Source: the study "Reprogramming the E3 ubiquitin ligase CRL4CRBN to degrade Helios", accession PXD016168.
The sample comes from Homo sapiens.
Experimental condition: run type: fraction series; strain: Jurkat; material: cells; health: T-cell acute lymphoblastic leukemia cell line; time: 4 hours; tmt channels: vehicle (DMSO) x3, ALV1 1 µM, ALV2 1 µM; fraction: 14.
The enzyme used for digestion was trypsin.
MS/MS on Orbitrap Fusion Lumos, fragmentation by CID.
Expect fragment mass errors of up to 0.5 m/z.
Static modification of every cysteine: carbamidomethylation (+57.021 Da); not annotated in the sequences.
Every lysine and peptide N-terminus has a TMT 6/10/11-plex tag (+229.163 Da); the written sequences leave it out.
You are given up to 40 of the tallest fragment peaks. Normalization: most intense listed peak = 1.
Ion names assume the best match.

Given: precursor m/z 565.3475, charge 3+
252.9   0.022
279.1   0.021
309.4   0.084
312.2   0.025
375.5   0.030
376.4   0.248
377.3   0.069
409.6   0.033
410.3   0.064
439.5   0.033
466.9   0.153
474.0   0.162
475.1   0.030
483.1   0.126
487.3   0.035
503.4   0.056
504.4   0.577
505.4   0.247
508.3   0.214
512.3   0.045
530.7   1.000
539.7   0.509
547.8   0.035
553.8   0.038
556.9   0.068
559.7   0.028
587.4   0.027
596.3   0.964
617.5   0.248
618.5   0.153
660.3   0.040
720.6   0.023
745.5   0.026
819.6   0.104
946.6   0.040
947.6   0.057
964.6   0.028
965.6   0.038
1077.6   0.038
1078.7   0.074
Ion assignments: y1 (376.4), y2 (504.4), y2²⁺ (252.9), y3 (617.5), y3²⁺ (309.4), y5²⁺ (409.6), b5²⁺ (375.5), b6²⁺ (439.5), b7 (964.6), b7²⁺ (483.1), b8 (1077.6), b8²⁺ (539.7), b9²⁺ (596.3), y2-NH3 (487.3), b7-H2O (946.6), b7-NH3 (947.6), b8-H2O²⁺ (530.7), y1+i (377.3), y2+i (505.4)
Putative peptide: TITGFQSLIQK - 99%
Mods: only the fixed ones
Elemental formula: C72[13C]8H134N16[15N]2O21
Order not shown by the fragments: T1-F5